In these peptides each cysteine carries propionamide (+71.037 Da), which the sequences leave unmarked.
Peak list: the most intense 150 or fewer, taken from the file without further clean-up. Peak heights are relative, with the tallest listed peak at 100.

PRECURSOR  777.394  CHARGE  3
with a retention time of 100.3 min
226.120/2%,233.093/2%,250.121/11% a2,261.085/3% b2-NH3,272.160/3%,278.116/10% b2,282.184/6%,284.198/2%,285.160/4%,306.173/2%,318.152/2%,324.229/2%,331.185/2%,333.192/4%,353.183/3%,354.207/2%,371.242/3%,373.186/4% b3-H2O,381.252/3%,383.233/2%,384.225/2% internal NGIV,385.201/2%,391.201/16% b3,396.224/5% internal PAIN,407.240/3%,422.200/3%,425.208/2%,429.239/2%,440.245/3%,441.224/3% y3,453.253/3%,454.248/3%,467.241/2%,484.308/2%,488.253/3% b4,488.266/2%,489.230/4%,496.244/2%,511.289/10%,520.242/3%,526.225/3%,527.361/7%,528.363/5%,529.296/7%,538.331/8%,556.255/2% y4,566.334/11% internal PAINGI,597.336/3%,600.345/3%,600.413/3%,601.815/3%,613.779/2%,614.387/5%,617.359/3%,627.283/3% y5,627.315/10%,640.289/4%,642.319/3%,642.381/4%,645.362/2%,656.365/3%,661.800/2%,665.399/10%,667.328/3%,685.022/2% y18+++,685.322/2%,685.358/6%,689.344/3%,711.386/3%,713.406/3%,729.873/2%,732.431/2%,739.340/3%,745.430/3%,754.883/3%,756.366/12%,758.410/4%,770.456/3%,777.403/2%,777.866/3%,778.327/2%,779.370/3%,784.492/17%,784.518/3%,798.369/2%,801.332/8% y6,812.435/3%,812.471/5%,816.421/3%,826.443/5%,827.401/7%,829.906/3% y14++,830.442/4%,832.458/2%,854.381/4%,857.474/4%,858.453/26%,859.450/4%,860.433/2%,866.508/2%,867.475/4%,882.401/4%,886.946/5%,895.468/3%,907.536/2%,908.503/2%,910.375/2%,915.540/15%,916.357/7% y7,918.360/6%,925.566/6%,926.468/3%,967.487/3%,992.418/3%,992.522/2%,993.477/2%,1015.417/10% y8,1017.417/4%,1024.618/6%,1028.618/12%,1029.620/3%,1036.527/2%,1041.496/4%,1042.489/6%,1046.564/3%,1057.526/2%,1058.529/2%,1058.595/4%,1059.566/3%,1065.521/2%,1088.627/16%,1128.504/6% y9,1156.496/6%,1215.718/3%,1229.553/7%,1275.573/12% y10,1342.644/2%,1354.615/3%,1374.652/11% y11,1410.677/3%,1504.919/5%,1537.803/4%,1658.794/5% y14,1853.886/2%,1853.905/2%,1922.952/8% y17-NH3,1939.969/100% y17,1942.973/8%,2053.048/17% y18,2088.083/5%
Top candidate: NYLPAINGIVFLVDCADHER
Certainty: 99%
Competing matches: nothing close
Chemical formula: C104H160N28O31S
Theoretical neutral mass: 2329.1525 Da
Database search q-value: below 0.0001
Protein's organism: Homo sapiens

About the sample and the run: The sample under study is from Homo sapiens. Recorded for this sample: material: cerebral cortex; clinical group: chronic traumatic encephalopathy; extract: sarkosyl-insoluble fraction. The protease used was trypsin. Instrument used: timsTOF Pro.